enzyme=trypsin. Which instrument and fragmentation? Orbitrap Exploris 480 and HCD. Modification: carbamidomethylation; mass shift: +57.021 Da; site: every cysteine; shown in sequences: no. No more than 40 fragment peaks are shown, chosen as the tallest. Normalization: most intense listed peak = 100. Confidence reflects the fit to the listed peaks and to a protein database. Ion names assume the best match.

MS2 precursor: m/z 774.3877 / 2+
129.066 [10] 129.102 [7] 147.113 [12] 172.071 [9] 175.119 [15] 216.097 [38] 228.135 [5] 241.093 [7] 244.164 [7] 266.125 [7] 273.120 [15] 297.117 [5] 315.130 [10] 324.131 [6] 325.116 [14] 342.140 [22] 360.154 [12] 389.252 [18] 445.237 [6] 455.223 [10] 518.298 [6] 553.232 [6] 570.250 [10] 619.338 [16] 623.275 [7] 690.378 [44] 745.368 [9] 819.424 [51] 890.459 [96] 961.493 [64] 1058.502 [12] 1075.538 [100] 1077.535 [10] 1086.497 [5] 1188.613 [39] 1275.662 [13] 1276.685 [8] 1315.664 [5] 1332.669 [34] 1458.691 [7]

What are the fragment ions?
{"internal-NG": 172.071, "y1": 175.119, "b2": 216.097, "internal-LN": 228.135, "b3": 273.120, "b4-18": 342.140, "b4": 360.154, "y3": 389.252, "b5-18": 455.223, "y4": 518.298, "b6-17": 570.250, "y5": 619.338, "y6": 690.378, "y7": 819.424, "y8": 890.459, "y9": 961.493, "y10-17": 1058.502, "y10": 1075.538, "y11": 1188.613, "y12": 1275.662, "y13-17": 1315.664, "y13": 1332.669}

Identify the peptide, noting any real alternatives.
TNGSLNAAEATETLR
Est. probability: 0.99

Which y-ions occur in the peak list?
y1, y3, y4, y5, y6, y7, y8, y9, y10, y11, y12 and y13.

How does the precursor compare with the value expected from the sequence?
m/z (calc) = 774.3866; error = +1.4 ppm.

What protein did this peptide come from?
Penicillin-binding protein activator LpoB (lpoB, P0AB39, Escherichia coli), residues 112 to 126.